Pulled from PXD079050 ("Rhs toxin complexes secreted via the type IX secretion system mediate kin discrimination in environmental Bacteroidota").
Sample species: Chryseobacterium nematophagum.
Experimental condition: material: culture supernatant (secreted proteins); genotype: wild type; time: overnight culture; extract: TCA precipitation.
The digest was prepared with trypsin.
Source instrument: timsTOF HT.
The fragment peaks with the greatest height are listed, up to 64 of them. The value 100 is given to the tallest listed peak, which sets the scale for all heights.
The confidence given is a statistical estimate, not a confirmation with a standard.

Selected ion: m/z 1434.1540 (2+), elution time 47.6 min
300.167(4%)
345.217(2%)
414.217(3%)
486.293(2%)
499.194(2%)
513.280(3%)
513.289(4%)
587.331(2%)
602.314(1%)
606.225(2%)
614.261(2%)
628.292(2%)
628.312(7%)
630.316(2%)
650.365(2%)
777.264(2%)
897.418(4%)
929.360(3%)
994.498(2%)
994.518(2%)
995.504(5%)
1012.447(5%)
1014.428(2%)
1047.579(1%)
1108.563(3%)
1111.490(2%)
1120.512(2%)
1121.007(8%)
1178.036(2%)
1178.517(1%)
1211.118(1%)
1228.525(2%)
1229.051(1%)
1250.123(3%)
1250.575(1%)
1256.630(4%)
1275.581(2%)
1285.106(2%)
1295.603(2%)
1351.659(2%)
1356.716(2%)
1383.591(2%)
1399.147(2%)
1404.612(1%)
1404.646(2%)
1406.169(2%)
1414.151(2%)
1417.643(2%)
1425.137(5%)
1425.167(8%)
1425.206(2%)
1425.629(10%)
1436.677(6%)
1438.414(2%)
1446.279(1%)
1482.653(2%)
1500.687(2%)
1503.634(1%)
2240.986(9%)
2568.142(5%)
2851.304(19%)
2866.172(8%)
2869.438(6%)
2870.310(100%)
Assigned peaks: y3 = 345.217, y8 = 994.498, y9 = 1108.563, y21++ = 1120.512, y22++ = 1178.036, y24 = 2568.142, b2 = 300.167, b3 = 414.217, b4 = 513.280, b5 = 628.312, b8 = 897.418, b9 = 1012.447, b14 = 1503.634, y21-H2O++ = 1111.490, y24-H2O++ = 1275.581, parent-H2O++ = 1425.137, parent-NH3++ = 1425.629
Match: LWNVDPDGDGYGDVAANNPYFNQTPK, probability 0.90
Modified residues: none
Explained intensity: 20%
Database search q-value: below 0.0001
Measured neutral mass: 2866.293 Da
Stretches of unproven order: L1-W2, P6-G8, G10-V14, A15-N17, P19-Q23, T24-K26